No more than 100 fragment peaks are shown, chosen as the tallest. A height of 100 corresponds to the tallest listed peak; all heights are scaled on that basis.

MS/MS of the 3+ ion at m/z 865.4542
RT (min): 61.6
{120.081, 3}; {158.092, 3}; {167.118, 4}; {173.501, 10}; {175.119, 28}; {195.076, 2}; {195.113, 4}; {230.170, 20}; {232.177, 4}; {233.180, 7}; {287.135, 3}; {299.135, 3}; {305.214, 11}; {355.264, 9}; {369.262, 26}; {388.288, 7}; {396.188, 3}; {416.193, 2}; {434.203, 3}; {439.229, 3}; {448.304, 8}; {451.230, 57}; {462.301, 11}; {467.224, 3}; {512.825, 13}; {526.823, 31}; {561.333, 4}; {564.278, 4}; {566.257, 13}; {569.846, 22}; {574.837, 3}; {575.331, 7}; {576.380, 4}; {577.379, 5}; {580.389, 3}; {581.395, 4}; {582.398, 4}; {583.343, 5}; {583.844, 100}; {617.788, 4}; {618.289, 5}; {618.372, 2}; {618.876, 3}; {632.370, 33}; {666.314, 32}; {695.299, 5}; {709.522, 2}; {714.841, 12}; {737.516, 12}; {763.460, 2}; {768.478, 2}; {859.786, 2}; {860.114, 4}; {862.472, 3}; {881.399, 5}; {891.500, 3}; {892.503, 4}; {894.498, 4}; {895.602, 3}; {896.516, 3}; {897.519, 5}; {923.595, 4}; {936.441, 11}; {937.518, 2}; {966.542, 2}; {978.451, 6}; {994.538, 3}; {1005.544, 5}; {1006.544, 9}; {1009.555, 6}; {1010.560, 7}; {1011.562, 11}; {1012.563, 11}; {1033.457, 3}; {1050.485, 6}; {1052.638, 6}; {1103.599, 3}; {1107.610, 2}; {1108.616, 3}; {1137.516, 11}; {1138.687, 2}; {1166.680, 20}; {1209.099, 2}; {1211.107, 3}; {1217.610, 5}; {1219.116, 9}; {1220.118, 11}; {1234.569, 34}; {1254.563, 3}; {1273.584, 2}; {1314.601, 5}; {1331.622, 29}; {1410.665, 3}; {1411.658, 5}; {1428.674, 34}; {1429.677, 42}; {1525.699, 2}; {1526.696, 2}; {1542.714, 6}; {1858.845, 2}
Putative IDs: {"(tmtpro)-K(tmtpro)WENPPPSNAGLEDFER": 0.99}
Mods: a TMTpro tag on the N-terminus and a TMTpro tag on K1; Chemical formula: C104[13C]14H178N26[15N]4O35; Calculated mass: 2593.3422 Da; Mass error: -0.5 ppm; Backbone bonds with an ion: 13 of 16; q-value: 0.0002; Species: Rattus norvegicus; Order not fixed by the main ion series: A10-L12, F15-E16
Annotation:
120.081  Imm-F
158.092  y1-17
167.118  PP-28 internal
175.119  y1
195.113  PP internal
287.135  y2-17
299.135  PSN internal
305.214  whole tag
369.262  b1^2+
396.188  PPSN internal
434.203  y3-17
451.230  y3
462.301  b2^2+
467.224  PPSNA internal
526.823  b3^2+
564.278  PPPSNA internal
566.257  y4
574.837  b4-18^2+
575.331  b4-17^2+
583.844  b4^2+
617.788  y11^2+
618.289  y11^2+ 13C
632.370  b5^2+
666.314  y12^2+
695.299  y5
709.522  a1
714.841  y13^2+
737.516  b1
859.786  prec-17^3+
860.114  prec-17^3+ 13C
895.602  a2
923.595  b2
936.441  y8
1006.544  b13-17^2+
1033.457  y9-17
1050.485  y9
1052.638  b3
1137.516  y10
1138.687  a4
1166.680  b4
1234.569  y11
1314.601  y12-17
1331.622  y12
1410.665  y13-18
1411.658  y13-17
1428.674  y13
1429.677  y13 13C
1525.699  y14-17
1526.696  y14-17 13C
1542.714  y14

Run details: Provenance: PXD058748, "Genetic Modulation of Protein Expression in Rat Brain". Sampled organism(s): Rattus norvegicus. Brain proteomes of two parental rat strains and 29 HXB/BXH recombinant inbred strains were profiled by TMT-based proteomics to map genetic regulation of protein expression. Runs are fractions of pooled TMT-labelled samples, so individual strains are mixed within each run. Conditions of this sample: material: whole brain. Proteolytic enzyme: trypsin. Acquisition details: instrument Orbitrap Fusion, fragmentation HCD.